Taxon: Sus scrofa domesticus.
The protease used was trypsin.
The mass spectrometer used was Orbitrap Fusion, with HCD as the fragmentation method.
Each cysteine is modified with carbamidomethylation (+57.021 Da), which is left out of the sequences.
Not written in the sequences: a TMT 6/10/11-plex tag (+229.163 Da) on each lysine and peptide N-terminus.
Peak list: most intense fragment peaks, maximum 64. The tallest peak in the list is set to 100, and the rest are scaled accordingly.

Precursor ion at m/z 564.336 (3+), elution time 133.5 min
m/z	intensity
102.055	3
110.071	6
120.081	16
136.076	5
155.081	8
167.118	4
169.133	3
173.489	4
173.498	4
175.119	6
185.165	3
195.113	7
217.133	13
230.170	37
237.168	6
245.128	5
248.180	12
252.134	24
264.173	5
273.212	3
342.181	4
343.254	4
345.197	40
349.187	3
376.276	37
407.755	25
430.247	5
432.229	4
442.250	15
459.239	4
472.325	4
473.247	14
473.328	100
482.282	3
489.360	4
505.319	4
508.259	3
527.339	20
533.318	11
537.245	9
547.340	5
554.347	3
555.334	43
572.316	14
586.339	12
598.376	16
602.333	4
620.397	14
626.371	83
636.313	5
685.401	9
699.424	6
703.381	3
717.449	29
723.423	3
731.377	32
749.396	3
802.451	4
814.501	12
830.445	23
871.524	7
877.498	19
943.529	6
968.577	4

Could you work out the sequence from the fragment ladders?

Precursor neutral mass is 1689.986 Da (m/z 564.336, charge state 3+).

With water plus a proton (19.018) as the starting point, the y ladder from the C-terminus reads:
y1 376.276: +357.258 = K(+229.16)
y2 473.328: +97.052 = P
y3 620.397: +147.069 = F
y4 717.449: +97.052 = P
y5 814.501: +97.052 = P
y6 871.524: +57.023 = G
y7 968.577: +97.053 = P
Last y ion to whole peptide (MH+): 722.42 = residues not identified by this step

b-ion series, N-terminus onward, starting at 1.007 (a proton):
b1 345.197: +344.190 = D with the terminal +229.16
b2 442.250: +97.053 = P
b3 555.334: +113.084 = L/I
b4 626.371: +71.037 = A
b5 723.423: +97.052 = P
b7 877.498: +154.075 = possibly G + P (order not shown)

The spectrum matches DPIAPPGPPFPK, whose calculated mass is 1689.986 Da. The mass differences alone cannot distinguish L from I.

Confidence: 99%
Identified fragments: 120.081 = F immonium | 155.081 = internal-PG | 167.118 = internal-PP-28 | 195.113 = internal-PP | 217.133 = internal-PF-28 | 230.170 = cleaved tag | 237.168 = y2^2 | 245.128 = internal-PF | 252.134 = internal-PPG | 342.181 = internal-PPF | 345.197 = b1 | 349.187 = internal-PPGP | 376.276 = y1 | 407.755 = y5^2 | 442.250 = b2 | 473.328 = y2 | 527.339 = a3 | 533.318 = y8^2 | 555.334 = b3 | 598.376 = a4 | 620.397 = y3 | 626.371 = b4 | 717.449 = y4 | 723.423 = b5 | 814.501 = y5 | 871.524 = y6 | 877.498 = b7 | 968.577 = y7